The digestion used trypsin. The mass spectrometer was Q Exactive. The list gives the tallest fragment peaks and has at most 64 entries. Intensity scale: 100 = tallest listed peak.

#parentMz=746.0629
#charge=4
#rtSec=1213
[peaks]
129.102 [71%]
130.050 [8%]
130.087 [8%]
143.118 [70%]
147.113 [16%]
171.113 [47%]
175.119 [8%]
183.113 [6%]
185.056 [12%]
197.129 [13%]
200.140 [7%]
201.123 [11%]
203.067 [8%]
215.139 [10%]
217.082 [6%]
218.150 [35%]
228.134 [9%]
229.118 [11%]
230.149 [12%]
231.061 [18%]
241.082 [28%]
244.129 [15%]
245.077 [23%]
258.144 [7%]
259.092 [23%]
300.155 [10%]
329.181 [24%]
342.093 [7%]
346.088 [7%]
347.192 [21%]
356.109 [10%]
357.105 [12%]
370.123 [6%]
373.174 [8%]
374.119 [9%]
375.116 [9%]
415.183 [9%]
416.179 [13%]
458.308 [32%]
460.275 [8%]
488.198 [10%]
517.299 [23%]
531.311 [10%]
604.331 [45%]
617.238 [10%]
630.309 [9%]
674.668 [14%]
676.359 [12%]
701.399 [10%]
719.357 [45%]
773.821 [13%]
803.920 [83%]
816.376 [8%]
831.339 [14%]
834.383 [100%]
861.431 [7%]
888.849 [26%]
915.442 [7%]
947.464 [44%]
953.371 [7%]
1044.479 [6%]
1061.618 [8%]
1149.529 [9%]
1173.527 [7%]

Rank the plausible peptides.
AVEDKKDEEEEEDDDEEIDDSGLEAK
Certainty: 0.99

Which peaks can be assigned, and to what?
147.113 y1 | 218.150 y2 | 347.192 y3 | 460.275 y4 | 517.299 y5 | 604.331 y6 | 719.357 y7 | 834.383 y8 | 947.464 y9 | 171.113 b2 | 300.155 b3 | 415.183 b4 | 915.442 b8 | 1044.479 b9 | 1173.527 b10 | 773.821 b13++ | 831.339 b14++ | 888.849 b15++ | 953.371 b16++ | 129.102 y1-H2O | 130.087 y1-NH3 | 200.140 y2-H2O | 201.123 y2-NH3 | 329.181 y3-H2O | 816.376 y8-H2O | 143.118 a2 | 185.056 int. DS-H2O | 203.067 int. DS | 217.082 int. ED-CO | 229.118 int. VE | 231.061 int. DD | 241.082 int. EE-H2O | 244.129 int. DK | 245.077 int. ED | 258.144 int. SGL | 259.092 int. EE | 346.088 int. DDD | 356.109 int. DEE-H2O | 373.174 int. EDK | 374.119 int. DEE | 375.116 int. DDSG